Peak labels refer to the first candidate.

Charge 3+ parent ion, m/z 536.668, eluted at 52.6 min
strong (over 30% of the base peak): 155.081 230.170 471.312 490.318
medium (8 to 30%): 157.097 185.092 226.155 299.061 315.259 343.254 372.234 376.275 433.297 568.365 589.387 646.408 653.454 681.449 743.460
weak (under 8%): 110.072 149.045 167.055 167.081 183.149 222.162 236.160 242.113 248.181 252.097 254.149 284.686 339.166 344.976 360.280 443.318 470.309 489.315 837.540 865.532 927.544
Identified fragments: 155.081 is internal-PG, 157.097 is internal-GV, 167.081 is internal-PS-H2O, 185.092 is internal-PS, 230.170 is tag ion, 242.113 is internal-SPG, 254.149 is internal-PGV, 315.259 is a1, 339.166 is internal-PSPG, 343.254 is b1, 372.234 is y6++, 376.275 is y1, 433.297 is y2, 443.318 is a2, 471.312 is b2, 490.318 is y3, 568.365 is b3, 589.387 is y4, 646.408 is y5, 653.454 is a4, 681.449 is b4, 743.460 is y6, 837.540 is a6, 865.532 is b6, 927.544 is y8
First choice: [+229.1629]-LQPLPSPGVGGK[+229.1629] (confidence 0.99)
Modified residues: a TMT 6/10/11-plex tag on the N-terminus and a TMT 6/10/11-plex tag on K12 | Chemical formula: C68[13C]8H128N16[15N]2O19 | Backbone bonds with an ion: 10 of 11 | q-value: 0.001 | Taxon: Homo sapiens | Specificity: one end was not made by the enzyme | Order taken from the database: P5-S6

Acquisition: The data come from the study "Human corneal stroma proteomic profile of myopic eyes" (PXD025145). Organism: Homo sapiens. Experimental condition: run type: fraction series; material: corneal stroma tissue (surgical lenticule); clinical group: myopia; tmt channels: low myopia (3 pools) and high myopia (3 pools); fraction: fraction 14. Digestion of the proteins employed trypsin. Spectra were acquired by HCD fragmentation; the instrument was Q Exactive.